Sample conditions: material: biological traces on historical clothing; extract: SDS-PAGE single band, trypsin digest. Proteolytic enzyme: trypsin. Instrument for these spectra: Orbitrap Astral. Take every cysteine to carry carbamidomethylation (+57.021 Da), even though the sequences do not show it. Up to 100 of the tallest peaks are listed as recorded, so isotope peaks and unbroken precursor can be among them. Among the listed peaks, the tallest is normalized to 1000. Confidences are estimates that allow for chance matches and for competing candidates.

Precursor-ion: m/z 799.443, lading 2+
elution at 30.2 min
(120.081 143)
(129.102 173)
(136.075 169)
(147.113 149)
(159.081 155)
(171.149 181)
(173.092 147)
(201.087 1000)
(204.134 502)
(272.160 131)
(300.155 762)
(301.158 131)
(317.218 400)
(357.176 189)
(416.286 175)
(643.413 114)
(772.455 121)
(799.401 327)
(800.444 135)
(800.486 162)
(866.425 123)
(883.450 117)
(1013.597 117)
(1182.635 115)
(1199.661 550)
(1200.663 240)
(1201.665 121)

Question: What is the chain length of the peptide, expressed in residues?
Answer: It contains 15 residues.

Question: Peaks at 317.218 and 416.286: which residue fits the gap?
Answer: Peak-to-peak difference 99.068; matches valine (V), residue mass 99.068.

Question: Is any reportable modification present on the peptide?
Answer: No, nothing to report.

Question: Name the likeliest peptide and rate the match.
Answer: AEVVGEQLENLVIGK
Probability correct: 0.99

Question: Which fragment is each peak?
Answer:
201.087 b2
300.155 b3
1199.661 y11
204.134 y2
317.218 y3
1200.663 y11 iso1
357.176 int(LEN)
416.286 y4
129.102 y1-H2O
147.113 y1
173.092 a2
272.160 a3
301.158 b3 iso1
1201.665 y11 iso2
772.455 y7
1013.597 y9
1182.635 y11-NH3
643.413 y6

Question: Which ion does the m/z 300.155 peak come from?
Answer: m/z: 300.155 | Ion: b3 | Description: the first 3 residues (AEV), charge 1+

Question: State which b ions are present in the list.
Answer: b2 and b3.